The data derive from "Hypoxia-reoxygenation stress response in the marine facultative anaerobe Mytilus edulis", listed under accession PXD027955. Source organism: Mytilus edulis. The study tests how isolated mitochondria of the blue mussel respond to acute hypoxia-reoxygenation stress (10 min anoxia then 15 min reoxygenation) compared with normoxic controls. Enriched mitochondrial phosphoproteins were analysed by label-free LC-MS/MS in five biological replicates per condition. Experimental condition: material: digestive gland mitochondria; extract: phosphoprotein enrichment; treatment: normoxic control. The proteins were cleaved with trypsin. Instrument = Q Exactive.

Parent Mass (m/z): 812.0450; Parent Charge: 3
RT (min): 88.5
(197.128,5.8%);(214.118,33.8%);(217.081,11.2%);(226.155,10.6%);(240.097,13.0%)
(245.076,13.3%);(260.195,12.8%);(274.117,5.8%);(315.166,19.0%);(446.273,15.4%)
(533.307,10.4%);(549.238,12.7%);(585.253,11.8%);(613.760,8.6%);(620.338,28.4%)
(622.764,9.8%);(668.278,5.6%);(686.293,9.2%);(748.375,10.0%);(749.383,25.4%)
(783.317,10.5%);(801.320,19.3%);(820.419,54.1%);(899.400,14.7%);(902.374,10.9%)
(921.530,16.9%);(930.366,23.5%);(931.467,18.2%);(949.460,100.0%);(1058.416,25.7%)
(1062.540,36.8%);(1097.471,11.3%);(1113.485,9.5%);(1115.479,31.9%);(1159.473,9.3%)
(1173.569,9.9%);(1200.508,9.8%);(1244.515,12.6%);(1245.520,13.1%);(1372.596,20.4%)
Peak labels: 214.118 = b2+; 217.081 = int DT; 226.155 = int PK; 245.076 = int DE; 260.195 = y2+; 274.117 = int SW; 315.166 = b3+; 446.273 = y3+; 533.307 = y4+; 549.238 = b10-H2O++; 585.253 = int PKDED; 613.760 = b11-H2O++; 620.338 = y5+; 622.764 = b11++; 686.293 = int PKDEDT; 749.383 = y6+; 820.419 = y7+; 899.400 = b8+; 931.467 = y8-H2O+; 949.460 = y8+; 1062.540 = y9+; 1097.471 = b10-H2O+; 1115.479 = b10+; 1173.569 = y10-NH3+; 1244.515 = b11+; 1245.520 = b11+ isotope; 1372.596 = b12+
Leading candidate: VNTPKDEDTDEQIEAESSWLK
Match confidence: firm
Molecular formula: C103H160N26O42
Calculated mass: 2433.1183 Da
Precursor error: -2.1 ppm
Bonds covered: 13 of 20
Protein match: VWFA domain-containing protein (MEDL_41568, A0A8S3T3Z8)
Location: 621-641
Precursor neutral mass: 2433.113 Da